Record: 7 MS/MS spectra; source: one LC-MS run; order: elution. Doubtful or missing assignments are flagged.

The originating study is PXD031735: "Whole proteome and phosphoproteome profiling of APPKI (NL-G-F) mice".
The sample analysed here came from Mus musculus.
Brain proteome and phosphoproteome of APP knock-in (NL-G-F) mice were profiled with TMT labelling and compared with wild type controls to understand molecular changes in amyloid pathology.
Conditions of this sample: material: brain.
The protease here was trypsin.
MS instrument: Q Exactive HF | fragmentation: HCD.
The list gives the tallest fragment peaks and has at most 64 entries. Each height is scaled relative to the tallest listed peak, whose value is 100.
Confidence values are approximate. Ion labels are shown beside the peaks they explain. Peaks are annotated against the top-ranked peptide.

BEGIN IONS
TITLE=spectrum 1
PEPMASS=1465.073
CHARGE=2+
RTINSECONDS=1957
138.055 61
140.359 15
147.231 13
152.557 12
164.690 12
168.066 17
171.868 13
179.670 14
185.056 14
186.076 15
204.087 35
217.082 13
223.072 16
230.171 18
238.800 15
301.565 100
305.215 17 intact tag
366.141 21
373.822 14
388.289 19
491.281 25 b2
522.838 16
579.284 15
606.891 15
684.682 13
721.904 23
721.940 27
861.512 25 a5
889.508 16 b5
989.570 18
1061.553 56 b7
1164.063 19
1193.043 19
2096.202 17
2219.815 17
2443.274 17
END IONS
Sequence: [TMTpro]-ADRLEGDRS[Phospho]EGS[Phospho]GQENENEDEE
How sure: weak
Also possible: none
Measured neutral mass: 2928.131 Da

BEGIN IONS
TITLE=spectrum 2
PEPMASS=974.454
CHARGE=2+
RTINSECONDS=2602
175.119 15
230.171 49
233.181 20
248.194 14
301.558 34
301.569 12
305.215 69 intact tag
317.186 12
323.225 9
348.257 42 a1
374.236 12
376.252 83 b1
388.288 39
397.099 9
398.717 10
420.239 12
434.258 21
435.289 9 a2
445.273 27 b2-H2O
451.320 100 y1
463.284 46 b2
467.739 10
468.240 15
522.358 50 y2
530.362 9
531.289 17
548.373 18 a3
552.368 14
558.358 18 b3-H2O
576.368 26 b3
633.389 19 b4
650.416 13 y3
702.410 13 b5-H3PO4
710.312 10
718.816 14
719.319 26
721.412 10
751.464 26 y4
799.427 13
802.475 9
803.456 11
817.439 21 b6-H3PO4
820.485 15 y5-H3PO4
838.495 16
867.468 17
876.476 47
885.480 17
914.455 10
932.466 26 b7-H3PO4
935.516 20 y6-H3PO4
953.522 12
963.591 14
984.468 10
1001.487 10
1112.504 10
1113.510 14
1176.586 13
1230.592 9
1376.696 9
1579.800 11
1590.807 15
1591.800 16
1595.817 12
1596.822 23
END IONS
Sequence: [TMTpro]-ASLGS[Phospho]DDS[Phospho]TQAK[TMTpro]
How sure: very strong
Also possible: none
Cleavages seen: 8 of 11 | Measured neutral mass: 1946.893 Da | Order not shown by the fragments: S5-S8

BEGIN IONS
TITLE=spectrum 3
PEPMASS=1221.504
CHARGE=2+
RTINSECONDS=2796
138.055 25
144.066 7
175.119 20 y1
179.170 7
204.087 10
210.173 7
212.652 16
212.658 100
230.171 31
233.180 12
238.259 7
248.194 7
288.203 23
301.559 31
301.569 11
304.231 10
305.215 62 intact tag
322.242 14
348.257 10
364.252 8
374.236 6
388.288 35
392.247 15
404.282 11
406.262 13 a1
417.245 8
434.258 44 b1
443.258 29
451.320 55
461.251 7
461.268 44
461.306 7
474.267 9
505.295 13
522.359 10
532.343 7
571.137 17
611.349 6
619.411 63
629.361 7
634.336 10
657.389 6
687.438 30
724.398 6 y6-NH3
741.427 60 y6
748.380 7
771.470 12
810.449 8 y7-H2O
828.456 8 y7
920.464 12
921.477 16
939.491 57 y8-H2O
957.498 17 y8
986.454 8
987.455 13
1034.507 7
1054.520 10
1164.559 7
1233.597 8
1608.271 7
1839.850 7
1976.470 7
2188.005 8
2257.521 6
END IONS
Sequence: [TMTpro]-ES[Phospho]DSAEGDET[Phospho]ESPEQLVR
How sure: very weak
Also possible: [TMTpro]-ESDS[Phospho]AEGDET[Phospho]ESPEQLVR [very weak]; [TMTpro]-ES[Phospho]DS[Phospho]AEGDETESPEQLVR [very weak]
Measured neutral mass: 2440.993 Da

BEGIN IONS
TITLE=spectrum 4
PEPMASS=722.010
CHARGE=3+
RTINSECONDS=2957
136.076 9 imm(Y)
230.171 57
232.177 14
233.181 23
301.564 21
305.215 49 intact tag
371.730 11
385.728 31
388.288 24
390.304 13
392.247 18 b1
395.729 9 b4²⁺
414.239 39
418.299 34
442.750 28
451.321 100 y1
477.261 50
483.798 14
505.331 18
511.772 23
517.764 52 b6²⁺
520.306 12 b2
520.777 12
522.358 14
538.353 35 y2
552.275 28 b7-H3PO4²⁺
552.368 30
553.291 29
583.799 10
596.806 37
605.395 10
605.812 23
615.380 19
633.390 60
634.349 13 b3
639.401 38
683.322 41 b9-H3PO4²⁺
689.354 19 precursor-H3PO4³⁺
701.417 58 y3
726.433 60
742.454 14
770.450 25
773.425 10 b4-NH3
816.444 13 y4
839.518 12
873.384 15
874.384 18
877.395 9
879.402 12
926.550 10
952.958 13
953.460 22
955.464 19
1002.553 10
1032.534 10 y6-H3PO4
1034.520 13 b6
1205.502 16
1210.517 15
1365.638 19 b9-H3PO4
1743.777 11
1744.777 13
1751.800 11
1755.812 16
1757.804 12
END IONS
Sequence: [TMTpro]-SQNREDS[Phospho]FDYSK[TMTpro]
How sure: very strong
Also possible: none
Cleavages seen: 9 of 11 | Measured neutral mass: 2163.008 Da | Order not shown by the fragments: E5-D6, S7-F8

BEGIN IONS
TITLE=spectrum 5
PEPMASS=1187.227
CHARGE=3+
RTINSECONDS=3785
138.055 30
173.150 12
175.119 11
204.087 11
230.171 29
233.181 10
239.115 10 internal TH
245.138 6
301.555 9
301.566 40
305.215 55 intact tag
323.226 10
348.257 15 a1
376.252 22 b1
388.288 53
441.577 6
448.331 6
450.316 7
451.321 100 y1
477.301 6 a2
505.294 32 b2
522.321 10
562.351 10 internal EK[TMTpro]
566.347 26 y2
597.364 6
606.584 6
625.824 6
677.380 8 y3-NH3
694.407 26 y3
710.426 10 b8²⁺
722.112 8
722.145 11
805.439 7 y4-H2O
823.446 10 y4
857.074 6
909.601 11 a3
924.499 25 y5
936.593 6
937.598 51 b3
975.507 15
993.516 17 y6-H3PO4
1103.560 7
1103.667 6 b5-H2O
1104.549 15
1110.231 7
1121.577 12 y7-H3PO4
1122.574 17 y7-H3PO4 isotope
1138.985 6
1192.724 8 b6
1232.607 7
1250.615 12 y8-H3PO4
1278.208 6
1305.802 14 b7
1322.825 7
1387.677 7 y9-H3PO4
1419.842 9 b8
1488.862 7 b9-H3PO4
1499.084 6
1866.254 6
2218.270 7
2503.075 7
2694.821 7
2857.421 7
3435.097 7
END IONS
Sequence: [TMTpro]-AEK[TMTpro]PSALNS[Phospho]EEETHEQS[Phospho]TEQDK[TMTpro]
How sure: moderate
Also possible: [TMTpro]-AEK[TMTpro]PSALNSEEET[Phospho]HEQS[Phospho]TEQDK[TMTpro] [very weak]
Measured neutral mass: 3558.659 Da

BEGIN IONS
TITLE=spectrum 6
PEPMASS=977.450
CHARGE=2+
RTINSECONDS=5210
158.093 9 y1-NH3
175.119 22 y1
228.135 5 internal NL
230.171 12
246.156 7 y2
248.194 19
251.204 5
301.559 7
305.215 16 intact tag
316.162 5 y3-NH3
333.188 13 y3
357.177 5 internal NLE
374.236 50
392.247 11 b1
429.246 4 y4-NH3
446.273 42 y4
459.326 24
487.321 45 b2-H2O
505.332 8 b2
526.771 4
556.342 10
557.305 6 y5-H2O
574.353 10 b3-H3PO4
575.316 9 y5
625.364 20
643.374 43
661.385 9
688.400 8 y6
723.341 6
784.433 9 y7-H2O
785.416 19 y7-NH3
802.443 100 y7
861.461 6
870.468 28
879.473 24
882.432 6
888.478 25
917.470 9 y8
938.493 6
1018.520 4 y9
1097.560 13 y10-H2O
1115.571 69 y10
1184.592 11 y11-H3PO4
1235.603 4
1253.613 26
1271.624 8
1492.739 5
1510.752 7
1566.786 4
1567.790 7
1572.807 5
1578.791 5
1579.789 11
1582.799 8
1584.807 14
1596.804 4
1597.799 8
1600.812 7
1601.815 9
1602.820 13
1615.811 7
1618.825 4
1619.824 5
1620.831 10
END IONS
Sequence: [TMTpro]-SLS[Phospho]S[Phospho]PTDNLELSAR
How sure: weak
Also possible: [TMTpro]-S[Phospho]LSS[Phospho]PTDNLELSAR [weak]
Measured neutral mass: 1952.885 Da

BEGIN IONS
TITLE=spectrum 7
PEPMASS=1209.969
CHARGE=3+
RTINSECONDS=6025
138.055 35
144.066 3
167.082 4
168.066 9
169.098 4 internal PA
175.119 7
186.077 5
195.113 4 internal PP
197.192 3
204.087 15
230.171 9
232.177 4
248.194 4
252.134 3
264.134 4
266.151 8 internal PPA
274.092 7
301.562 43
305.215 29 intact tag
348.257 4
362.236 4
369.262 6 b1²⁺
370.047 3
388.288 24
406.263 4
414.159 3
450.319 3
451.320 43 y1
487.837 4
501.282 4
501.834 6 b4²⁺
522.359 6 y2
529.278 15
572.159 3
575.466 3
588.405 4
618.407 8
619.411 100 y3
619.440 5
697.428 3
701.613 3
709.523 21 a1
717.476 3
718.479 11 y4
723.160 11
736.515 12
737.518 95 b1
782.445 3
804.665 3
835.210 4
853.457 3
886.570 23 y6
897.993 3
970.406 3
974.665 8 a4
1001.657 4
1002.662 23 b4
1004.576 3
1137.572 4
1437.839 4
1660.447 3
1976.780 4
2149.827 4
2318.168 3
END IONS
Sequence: [TMTpro]-K[TMTpro]PPAPPS[Phospho]PVQSQSPSTNWS[Phospho]PAVPAK[TMTpro]
How sure: very weak
Also possible: [TMTpro]-K[TMTpro]PPAPPSPVQSQS[Phospho]PSTNWS[Phospho]PAVPAK[TMTpro] [very weak]; [TMTpro]-K[TMTpro]PPAPPS[Phospho]PVQSQS[Phospho]PSTNWSPAVPAK[TMTpro] [very weak]; [TMTpro]-K[TMTpro]PPAPPSPVQS[Phospho]QSPSTNWS[Phospho]PAVPAK[TMTpro] [very weak]
Measured neutral mass: 3626.885 Da